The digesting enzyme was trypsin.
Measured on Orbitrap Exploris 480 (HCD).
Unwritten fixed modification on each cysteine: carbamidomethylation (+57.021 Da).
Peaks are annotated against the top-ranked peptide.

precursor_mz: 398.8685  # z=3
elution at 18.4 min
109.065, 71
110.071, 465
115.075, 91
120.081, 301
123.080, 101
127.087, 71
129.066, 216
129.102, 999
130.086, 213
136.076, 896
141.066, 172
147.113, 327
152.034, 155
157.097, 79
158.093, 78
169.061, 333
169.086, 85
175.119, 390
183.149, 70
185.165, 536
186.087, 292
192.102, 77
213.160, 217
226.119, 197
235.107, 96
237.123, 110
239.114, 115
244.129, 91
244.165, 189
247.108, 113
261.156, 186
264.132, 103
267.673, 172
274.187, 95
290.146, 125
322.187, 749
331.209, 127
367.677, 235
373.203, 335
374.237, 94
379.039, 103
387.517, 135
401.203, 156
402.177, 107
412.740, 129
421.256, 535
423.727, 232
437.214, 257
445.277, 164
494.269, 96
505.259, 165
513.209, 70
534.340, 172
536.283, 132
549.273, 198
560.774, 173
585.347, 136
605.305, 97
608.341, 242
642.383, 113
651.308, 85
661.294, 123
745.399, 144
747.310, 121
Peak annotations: 147.113 y1 +K, 261.156 y2 +N, 374.237 y3 +L, 445.277 y4 +A, 608.341 y5 +Y, 745.399 y6 +H, 373.203 y6++, 423.727 y7++ +T, 505.259 y8++ +Y, 186.087 b2 +GQ, 129.102 y1-H2O, 130.086 y1-NH3, 244.129 y2-NH3, 560.774 y9-NH3++, 169.061 b2-NH3, 402.177 b7-H2O++, 158.093 a2, 110.071 H immonium, 136.076 Y immonium
Possible sequences: {"GQYTHYALNK": "99%"}
Chemical formula: C54H79N15O16
Calculated monoisotopic mass: 1193.5829 Da
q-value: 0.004
Measured neutral mass: 1193.584 Da
Residues whose order the peaks leave open: G1-Q2